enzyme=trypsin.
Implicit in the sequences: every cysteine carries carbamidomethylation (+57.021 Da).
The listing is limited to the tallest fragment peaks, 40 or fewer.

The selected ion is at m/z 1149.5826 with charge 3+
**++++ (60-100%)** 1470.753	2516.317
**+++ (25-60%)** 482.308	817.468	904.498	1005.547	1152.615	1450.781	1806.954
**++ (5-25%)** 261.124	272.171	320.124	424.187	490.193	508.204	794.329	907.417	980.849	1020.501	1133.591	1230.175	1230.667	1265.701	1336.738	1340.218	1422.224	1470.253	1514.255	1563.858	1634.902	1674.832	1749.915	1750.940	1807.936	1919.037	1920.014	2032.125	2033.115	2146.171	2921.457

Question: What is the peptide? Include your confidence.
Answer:
1) GFDTSPYYGPSEILLGDALNALFTSPTHPLPR, confident

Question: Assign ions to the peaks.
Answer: {"internal PY": 261.124, "y_2": 272.171, "b_3": 320.124, "internal PYY": 424.187, "y_4": 482.308, "b_5-H2O": 490.193, "b_5": 508.204, "y_7": 817.468, "y_8": 904.498, "y_9": 1005.547, "y_10": 1152.615, "y_23^2": 1230.175, "y_23^2 iso1": 1230.667, "y_11": 1265.701, "y_12": 1336.738, "y_25^2": 1340.218, "y_13": 1450.781, "y_14": 1563.858, "y_15": 1634.902, "y_16": 1749.915, "y_17": 1806.954, "y_19": 2033.115}

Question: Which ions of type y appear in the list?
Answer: y2, y4, y7, y8, y9, y10, y11, y12, y13, y14, y15, y16, y17, y19, y23 and y25.

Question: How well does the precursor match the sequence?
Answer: Theoretical m/z = 1149.5804, thus error = +1.9 ppm.

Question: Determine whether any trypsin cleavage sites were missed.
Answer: The peptide contains none.